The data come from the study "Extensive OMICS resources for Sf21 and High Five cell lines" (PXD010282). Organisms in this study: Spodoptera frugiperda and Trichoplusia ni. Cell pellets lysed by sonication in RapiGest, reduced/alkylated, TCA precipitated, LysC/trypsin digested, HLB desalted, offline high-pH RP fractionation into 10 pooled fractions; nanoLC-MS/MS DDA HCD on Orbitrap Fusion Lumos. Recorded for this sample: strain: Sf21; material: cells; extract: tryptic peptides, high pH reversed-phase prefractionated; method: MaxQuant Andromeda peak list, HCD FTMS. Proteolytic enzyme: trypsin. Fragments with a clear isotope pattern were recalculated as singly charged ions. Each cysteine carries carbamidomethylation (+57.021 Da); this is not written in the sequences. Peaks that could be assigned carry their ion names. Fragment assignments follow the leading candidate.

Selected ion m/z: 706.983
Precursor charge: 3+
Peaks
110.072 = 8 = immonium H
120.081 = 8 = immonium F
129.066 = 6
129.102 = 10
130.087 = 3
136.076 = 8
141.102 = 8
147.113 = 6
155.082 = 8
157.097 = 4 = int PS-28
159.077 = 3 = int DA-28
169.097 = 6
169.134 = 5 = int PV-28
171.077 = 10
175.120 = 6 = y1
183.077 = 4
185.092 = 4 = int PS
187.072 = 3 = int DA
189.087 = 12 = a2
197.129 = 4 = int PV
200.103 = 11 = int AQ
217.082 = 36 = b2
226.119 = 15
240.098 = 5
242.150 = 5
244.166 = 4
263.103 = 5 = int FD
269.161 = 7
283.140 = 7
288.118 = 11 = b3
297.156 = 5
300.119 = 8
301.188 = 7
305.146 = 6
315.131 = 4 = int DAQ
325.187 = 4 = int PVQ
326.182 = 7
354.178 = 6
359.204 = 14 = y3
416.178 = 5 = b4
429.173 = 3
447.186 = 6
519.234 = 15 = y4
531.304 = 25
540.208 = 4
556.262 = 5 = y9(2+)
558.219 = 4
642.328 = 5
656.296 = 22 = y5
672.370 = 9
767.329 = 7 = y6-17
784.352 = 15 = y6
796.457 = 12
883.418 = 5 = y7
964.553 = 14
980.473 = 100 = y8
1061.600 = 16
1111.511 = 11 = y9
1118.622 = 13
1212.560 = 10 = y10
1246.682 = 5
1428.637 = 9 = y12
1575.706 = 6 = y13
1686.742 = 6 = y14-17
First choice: TDAQQFDTTMPVQHCPSR
Probability: 0.99
Alternative assignments: none in contention
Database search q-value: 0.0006
Measured neutral mass: 2117.927 Da